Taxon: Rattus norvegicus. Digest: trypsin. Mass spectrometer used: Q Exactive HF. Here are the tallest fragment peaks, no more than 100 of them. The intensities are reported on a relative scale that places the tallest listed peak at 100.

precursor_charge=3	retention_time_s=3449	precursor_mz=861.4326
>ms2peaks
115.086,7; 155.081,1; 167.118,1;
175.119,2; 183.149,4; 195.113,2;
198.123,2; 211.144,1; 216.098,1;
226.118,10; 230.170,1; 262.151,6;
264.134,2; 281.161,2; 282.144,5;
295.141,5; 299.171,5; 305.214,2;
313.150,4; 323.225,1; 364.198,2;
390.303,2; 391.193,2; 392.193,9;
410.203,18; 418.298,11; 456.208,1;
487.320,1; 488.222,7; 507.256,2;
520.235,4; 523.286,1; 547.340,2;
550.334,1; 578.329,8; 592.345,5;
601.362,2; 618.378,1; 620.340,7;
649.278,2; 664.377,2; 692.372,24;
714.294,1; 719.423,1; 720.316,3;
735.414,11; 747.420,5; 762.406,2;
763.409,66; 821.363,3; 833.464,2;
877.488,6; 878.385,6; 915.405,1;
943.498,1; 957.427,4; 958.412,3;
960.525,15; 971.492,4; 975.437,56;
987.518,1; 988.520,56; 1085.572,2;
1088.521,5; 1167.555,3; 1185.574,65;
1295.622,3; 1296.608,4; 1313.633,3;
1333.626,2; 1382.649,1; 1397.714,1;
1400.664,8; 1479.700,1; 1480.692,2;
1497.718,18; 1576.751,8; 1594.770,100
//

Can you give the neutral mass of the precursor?
2581.276 Da, calculated as (m/z − 1.00728) × 3.

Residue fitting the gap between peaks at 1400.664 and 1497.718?
For a gap of 97.054, the match is proline (P), with residue mass 97.053.

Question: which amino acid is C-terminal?
Arginine, symbol R.

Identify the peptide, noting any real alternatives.
(tmtpro)-LC(cam)NAPQPPSQPLPGTAEEESR
Confidence in the match: 99%

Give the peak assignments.
175.119 y1 +R, 262.151 y2 +S, 391.193 y3 +E, 520.235 y4 +E, 649.278 y5 +E, 720.316 y6 +A, 821.363 y7 +T, 878.385 y8 +G, 975.437 y9 +P, 488.222 y9(2+), 1088.521 y10 +L, 1185.574 y11 +P, 1313.633 y12 +Q, 1400.664 y13 +S, 1497.718 y14 +P, 1594.770 y15 +P, 418.298 b1 +(tmtpro)-L, 578.329 b2 +C(cam), 692.372 b3 +N, 763.409 b4 +A, 988.520 b6 +PQ, 1085.572 b7 +P, 1397.714 b10 +PSQ, 957.427 y9-H2O, 958.412 y9-NH3, 1167.555 y11-H2O, 1295.622 y12-H2O, 1296.608 y12-NH3, 1382.649 y13-H2O, 1479.700 y14-H2O, 1480.692 y14-NH3, 1576.751 y15-H2O, 971.492 b6-NH3, 390.303 a1, 550.334 a2, 664.377 a3, 735.414 a4, 960.525 a6, 155.081 PG internal, 167.118 PP-CO internal, 183.149 PL-CO internal, 195.113 PP internal, 198.123 PQ-CO internal, 211.144 PL internal, 216.098 SQ internal, 226.118 PQ internal, 264.134 PPS-H2O internal, 282.144 PPS internal, 295.141 PSQ-H2O internal, 313.150 PSQ internal, 410.203 QPPS internal, 456.208 PGTAE internal, 507.256 PQPPS internal, 523.286 PSQPL internal, 620.340 PPSQPL internal, 305.214 intact tag

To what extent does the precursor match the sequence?
m/z calculated: 861.4328. Resulting error: -0.3 ppm.

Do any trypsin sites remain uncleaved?
None.